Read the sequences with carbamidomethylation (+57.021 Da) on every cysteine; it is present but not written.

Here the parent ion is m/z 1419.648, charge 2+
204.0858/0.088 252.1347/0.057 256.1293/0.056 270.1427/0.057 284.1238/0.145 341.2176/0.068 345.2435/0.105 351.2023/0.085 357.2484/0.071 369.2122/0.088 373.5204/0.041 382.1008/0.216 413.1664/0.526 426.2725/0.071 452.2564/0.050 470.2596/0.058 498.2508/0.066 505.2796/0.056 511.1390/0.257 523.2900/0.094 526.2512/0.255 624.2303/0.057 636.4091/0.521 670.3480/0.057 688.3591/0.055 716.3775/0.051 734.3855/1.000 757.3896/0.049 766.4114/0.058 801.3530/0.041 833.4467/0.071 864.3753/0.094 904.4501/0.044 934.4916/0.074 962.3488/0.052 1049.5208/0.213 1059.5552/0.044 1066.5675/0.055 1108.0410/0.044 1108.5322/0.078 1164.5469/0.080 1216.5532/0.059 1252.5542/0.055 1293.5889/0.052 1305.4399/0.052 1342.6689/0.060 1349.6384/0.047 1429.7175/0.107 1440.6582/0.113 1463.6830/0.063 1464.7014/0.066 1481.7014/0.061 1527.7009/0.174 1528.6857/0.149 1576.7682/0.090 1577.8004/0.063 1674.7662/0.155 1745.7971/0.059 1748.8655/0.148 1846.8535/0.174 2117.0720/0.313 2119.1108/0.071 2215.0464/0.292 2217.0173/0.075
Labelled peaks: 357.2484 is y3 +PLK, 734.3855 is y6 +PLS[+79.9663], 833.4467 is y7 +V, 934.4916 is y8 +T, 1049.5208 is y9 +D, 1164.5469 is y10 +D, 1293.5889 is y11 +E, 1440.6582 is y12 +F, 1527.7009 is y13 +S, 1674.7662 is y14 +F, 1745.7971 is y15 +A, 1846.8535 is y16 +T, 2215.0464 is y20, 1108.0410 is y20(2+), 382.1008 is b3 +S[+79.9663]DV, 511.1390 is b4 +E, 624.2303 is b5 +I, 426.2725 is y4-98, 636.4091 is y6-98, 716.3775 is y6-18, 1066.5675 is y10-98, 1342.6689 is y12-98, 1429.7175 is y13-98, 1748.8655 is y16-98, 2117.0720 is y20-98, 284.1238 is b3-98, 413.1664 is b4-98, 526.2512 is b5-98, 1576.7682 is b15-98, 2217.0173 is b21-98, 252.1347 is int. PAT-18, 270.1427 is int. PAT, 369.2122 is int. PATV, 470.2596 is int. PATVT
Rank 1: S[+79.9663]DVEIPATVTAFSFEDDTVPLS[+79.9663]PLK (confidence 99%)
Calculated monoisotopic mass: 2837.2701 Da
Share of listed intensity explained: 75%
Bonds covered: 15 of 24
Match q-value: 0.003
Species: Homo sapiens
Precursor neutral mass: 2837.281 Da

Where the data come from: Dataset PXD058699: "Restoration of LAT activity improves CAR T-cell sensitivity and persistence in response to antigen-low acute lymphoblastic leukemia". Biological source: Homo sapiens. Protease: trypsin. Acquired on Q Exactive HF-X. Multiply charged fragments may be listed at their singly charged m/z, since the data were charge-deconvoluted.